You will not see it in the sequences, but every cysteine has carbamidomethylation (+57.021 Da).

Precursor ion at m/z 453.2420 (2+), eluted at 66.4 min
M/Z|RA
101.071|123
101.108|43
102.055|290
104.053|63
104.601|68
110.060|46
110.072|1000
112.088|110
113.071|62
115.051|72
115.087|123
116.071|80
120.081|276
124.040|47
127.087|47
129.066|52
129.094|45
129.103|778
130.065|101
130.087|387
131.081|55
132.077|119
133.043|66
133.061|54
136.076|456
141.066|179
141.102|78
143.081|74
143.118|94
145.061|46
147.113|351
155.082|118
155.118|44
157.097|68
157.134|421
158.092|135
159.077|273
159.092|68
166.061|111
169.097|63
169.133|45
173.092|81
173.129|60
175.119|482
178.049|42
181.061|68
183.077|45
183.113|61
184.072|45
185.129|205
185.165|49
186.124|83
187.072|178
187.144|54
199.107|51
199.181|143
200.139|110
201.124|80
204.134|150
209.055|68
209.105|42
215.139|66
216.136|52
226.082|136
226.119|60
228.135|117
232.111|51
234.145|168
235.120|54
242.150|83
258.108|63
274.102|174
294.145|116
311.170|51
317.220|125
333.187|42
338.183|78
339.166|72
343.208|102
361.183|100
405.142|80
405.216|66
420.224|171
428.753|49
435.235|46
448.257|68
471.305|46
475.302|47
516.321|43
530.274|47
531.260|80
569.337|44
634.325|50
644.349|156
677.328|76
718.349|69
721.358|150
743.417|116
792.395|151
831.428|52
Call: IASGEMLGK, probability 99%
Modified residues: none
Formula: C38H68N10O13S
Explained intensity: 29%
Protein match: Malate dehydrogenase (mdh, Q7WD94)
Location: 25-33
Organism: Bordetella bronchiseptica
Measured neutral mass: 904.469 Da
Order taken from the database: G4-E5
Peak identities: 129.103 (y1-H2O), 157.134 (a2), 130.087 (y1-NH3), 147.113 (y1), 102.055 (Imm-E), 185.129 (b2), 792.395 (y8), 204.134 (y2), 721.358 (y7), 317.220 (y3), 361.183 (y7++), 186.124 (y2-H2O), 448.257 (y4), 104.053 (Imm-M), 311.170 (b4-H2O), 634.325 (y6), 101.108 (Imm-K)

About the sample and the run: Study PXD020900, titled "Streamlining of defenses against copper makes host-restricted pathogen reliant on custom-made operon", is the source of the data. Origin (species): Bordetella bronchiseptica. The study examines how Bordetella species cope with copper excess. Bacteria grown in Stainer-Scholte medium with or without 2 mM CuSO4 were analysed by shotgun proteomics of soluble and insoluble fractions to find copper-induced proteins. Conditions of this sample: material: cells; medium: Stainer-Scholte medium. The enzyme used for digestion was trypsin. The data come from Q Exactive.